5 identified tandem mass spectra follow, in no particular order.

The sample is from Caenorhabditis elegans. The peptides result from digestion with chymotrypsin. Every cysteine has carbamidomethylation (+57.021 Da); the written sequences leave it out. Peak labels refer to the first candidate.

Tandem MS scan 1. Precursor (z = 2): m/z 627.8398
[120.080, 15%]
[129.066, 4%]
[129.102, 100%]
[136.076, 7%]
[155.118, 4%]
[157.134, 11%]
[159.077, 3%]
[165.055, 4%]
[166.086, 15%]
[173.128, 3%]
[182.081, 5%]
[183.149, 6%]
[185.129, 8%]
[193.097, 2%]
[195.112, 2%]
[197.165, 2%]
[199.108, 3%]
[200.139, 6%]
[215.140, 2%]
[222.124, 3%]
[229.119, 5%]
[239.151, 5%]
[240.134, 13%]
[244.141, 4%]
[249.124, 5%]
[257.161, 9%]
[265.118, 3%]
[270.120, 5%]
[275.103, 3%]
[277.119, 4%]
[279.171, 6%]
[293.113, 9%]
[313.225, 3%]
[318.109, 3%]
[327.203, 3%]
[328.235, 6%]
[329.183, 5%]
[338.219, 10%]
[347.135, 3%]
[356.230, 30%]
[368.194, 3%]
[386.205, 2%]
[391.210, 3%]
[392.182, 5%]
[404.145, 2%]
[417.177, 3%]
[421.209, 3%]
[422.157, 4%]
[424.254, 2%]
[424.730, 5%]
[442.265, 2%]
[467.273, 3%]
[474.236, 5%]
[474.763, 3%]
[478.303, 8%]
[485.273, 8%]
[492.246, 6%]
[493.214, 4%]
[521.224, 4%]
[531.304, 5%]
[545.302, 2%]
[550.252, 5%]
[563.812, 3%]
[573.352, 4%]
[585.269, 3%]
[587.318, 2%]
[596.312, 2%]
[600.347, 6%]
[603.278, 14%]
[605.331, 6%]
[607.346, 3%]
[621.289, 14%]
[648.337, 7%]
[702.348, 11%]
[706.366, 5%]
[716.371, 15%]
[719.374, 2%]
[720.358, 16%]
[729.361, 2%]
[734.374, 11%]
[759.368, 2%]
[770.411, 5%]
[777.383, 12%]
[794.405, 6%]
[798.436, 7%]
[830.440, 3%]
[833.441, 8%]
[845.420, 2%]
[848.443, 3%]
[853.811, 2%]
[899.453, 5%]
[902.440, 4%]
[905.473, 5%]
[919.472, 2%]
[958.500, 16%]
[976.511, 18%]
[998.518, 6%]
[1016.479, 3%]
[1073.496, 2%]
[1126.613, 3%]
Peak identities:
  166.09 y1+ +F
  279.17 y2+ +I
  478.30 y4+ +KA
  607.35 y5+ +E
  648.34 b6+
  777.38 b7+ +E
  905.47 b8+ +K
  976.51 b9+ +A
  545.30 b10++ +I
  759.37 b7-H2O+
  958.50 b9-H2O+
  120.08 Imm-F
Best match: KFSGDLEKAIF
How sure: secure
Could also be: none close

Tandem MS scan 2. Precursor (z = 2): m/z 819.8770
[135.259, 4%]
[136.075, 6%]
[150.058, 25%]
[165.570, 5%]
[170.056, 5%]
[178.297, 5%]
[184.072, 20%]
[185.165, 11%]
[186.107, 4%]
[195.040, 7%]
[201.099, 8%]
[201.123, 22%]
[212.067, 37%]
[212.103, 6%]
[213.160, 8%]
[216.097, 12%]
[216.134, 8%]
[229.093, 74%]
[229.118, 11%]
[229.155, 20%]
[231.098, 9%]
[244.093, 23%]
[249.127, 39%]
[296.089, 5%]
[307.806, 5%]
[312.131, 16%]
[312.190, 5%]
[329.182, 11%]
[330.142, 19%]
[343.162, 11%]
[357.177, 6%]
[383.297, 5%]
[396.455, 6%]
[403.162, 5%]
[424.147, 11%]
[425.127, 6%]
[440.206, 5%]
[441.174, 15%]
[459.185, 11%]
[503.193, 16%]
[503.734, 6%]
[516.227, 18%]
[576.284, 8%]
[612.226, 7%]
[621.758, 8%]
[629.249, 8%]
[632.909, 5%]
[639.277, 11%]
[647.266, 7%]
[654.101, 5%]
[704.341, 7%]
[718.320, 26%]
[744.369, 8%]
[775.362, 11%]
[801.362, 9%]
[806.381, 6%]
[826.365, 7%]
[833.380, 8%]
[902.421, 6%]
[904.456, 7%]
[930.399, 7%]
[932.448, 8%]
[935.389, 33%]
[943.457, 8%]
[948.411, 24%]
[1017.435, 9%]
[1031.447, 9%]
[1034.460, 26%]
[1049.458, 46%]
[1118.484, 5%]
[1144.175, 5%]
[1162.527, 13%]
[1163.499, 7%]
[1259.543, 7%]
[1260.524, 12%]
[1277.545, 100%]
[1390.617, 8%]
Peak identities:
  150.06 y1+ +M
  249.13 y2+ +V
  229.09 b2+ +NN
  330.14 b3+ +T
  459.19 b4+ +E
  647.27 b6+ +TS
  775.36 b7+ +K
  935.39 b8+ +C
  1034.46 b9+ +V
  1162.53 b11+ +GA
  1277.55 b12+ +D
  639.28 b12++
  1390.62 b13+ +I
  212.07 b2-NH3+
  312.13 b3-H2O+
  441.17 b4-H2O+
  629.25 b6-H2O+
  1017.44 b9-NH3+
  1259.54 b12-H2O+
  1260.52 b12-NH3+
  201.10 a2+
  185.17 IV-CO internal
  201.12 DI-CO internal
  213.16 IV internal
  216.10 NT internal
  216.13 SK internal
  229.12 DI internal
  231.10 TE internal
  244.09 GAD internal
  343.16 VGAD internal
  357.18 GADI internal
Best match: NNTETSKCVGADIVM
How sure: secure
Could also be: none close

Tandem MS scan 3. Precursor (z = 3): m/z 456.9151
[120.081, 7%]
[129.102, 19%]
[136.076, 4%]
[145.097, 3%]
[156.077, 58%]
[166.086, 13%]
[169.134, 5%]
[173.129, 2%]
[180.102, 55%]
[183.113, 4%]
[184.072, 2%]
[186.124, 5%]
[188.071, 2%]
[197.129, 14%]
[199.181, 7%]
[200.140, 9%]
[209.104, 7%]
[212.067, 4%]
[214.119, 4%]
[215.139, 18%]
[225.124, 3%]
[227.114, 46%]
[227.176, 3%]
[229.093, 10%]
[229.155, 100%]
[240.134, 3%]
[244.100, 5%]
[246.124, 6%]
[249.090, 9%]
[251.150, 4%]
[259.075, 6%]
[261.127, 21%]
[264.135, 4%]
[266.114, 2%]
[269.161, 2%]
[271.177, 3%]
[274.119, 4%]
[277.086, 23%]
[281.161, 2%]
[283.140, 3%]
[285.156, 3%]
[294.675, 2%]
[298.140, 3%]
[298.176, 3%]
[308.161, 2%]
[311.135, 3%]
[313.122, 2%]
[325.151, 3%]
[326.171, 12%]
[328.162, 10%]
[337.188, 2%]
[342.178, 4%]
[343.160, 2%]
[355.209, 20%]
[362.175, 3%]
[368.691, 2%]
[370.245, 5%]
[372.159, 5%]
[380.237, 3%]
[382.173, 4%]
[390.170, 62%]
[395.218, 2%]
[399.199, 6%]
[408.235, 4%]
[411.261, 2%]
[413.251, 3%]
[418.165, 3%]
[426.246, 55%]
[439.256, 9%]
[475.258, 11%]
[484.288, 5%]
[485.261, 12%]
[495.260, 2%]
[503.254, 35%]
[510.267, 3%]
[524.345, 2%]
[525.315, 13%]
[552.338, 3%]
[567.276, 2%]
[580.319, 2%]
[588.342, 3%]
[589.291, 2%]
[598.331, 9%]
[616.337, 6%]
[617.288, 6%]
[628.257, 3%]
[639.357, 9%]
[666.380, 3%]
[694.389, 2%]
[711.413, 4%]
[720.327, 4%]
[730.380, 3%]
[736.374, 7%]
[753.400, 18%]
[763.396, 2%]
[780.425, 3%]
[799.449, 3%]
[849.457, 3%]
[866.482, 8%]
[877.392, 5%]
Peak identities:
  156.08 y1+ +H
  227.11 y2+ +A
  355.21 y3+ +K
  426.25 y4+ +A
  525.32 y5+ +V
  639.36 y6+ +N
  753.40 y7+ +N
  866.48 y8+ +I
  261.13 b2+ +IM(+15.99)
  390.17 b3+ +E
  503.25 b4+ +L
  616.34 b5+ +I
  730.38 b6+ +N
  209.10 y2-H2O+
  408.24 y4-H2O+
  736.37 y7-NH3+
  368.69 y7-NH3++
  849.46 y8-NH3+
  197.13 b2-CH4SO+
  326.17 b3-CH4SO+
  372.16 b3-H2O+
  439.26 b4-CH4SO+
  552.34 b5-CH4SO+
  598.33 b5-H2O+
  666.38 b6-CH4SO+
  780.43 b7-CH4SO+
  362.18 a3+
  475.26 a4+
  588.34 a5+
  186.12 NV-CO internal
  199.18 LI-CO internal
  200.14 AK internal
  214.12 NV internal
  227.18 LI internal
  229.09 NN internal
  249.09 M(+15.99)E-CO internal
  259.08 M(+15.99)E-H2O internal
  271.18 AKA internal
  277.09 M(+15.99)E internal
  285.16 NVA internal
  328.16 NNV internal
  342.18 INN internal
  370.25 VAKA internal
  399.20 NNVA internal
  413.25 NVAK internal
Best match: IM(+15.99)ELINNVAKAH
How sure: secure
Could also be: none close

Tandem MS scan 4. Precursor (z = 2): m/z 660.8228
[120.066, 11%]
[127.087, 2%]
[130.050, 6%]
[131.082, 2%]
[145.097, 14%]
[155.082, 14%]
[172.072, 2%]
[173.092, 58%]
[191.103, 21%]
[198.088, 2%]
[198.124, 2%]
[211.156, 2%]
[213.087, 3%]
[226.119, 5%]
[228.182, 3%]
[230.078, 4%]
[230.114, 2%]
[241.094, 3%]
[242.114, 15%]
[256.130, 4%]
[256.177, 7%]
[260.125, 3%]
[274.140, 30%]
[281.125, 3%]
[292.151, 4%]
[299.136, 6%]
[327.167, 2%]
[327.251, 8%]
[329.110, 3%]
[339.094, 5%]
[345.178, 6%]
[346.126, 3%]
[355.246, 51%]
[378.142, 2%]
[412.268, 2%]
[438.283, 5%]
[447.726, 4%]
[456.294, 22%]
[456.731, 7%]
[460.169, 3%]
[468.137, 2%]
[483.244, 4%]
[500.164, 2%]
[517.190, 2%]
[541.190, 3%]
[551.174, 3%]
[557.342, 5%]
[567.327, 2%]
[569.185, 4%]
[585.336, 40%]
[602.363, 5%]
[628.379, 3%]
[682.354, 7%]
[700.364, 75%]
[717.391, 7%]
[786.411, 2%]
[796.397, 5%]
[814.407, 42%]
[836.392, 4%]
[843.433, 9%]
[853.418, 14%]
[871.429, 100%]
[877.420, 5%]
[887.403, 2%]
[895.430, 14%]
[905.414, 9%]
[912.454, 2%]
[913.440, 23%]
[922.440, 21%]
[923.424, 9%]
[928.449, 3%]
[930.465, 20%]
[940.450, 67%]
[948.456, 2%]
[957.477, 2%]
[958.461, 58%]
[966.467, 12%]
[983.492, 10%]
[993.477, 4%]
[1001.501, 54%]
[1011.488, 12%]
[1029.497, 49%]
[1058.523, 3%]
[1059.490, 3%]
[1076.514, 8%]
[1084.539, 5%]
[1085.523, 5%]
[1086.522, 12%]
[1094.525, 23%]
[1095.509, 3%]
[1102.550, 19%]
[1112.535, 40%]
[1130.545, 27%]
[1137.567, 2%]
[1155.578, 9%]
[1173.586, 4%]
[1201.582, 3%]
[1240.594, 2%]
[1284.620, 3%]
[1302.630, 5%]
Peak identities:
  120.07 y1+ +T
  191.10 y2+ +A
  292.15 y3+ +T
  256.18 b2+ +RV
  355.25 b3+ +V
  456.29 b4+ +T
  585.34 b5+ +E
  700.36 b6+ +D
  814.41 b7+ +N
  871.43 b8+ +G
  958.46 b9+ +S
  1029.50 b10+ +A
  1130.55 b11+ +T
  1201.58 b12+ +A
  173.09 y2-H2O+
  274.14 y3-H2O+
  345.18 y4-H2O+
  438.28 b4-H2O+
  567.33 b5-H2O+
  682.35 b6-H2O+
  796.40 b7-H2O+
  853.42 b8-H2O+
  940.45 b9-H2O+
  1011.49 b10-H2O+
  1112.54 b11-H2O+
  228.18 a2+
  327.25 a3+
  557.34 a5+
  786.41 a7+
  843.43 a8+
  930.47 a9+
  1001.50 a10+
  1102.55 a11+
  1173.59 a12+
  172.07 NG internal
  230.08 DN internal
  242.11 SAT-H2O internal
  260.13 SAT internal
  346.13 TED internal
  460.17 TEDN internal
Best match: RVVTEDNGSATAT
How sure: secure
Could also be: none close

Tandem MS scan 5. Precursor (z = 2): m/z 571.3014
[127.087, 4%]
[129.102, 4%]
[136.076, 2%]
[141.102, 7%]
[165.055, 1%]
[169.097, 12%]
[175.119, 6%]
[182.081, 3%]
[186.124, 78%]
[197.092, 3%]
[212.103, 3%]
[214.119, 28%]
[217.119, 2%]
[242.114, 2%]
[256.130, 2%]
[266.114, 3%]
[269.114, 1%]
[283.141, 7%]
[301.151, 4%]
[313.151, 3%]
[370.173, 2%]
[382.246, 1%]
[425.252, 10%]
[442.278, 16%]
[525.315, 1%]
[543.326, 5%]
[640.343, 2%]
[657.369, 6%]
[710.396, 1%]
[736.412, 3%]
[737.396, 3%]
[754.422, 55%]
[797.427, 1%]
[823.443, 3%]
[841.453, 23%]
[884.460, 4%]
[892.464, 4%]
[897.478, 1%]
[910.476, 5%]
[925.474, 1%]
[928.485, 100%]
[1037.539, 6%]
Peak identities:
  175.12 y1+ +R
  442.28 y4+ +PGL
  543.33 y5+ +T
  657.37 y6+ +N
  754.42 y7+ +P
  841.45 y8+ +S
  928.49 y9+ +S
  214.12 b2+ +NV
  301.15 b3+ +S
  425.25 y4-NH3+
  525.32 y5-H2O+
  640.34 y6-NH3+
  736.41 y7-H2O+
  737.40 y7-NH3+
  823.44 y8-H2O+
  910.48 y9-H2O+
  197.09 b2-NH3+
  283.14 b3-H2O+
  370.17 b4-H2O+
  186.12 a2+
  212.10 PN internal
  256.13 TPG internal
  313.15 PNT internal
Best match: NVSSPNTPGLR
How sure: secure
Could also be: none close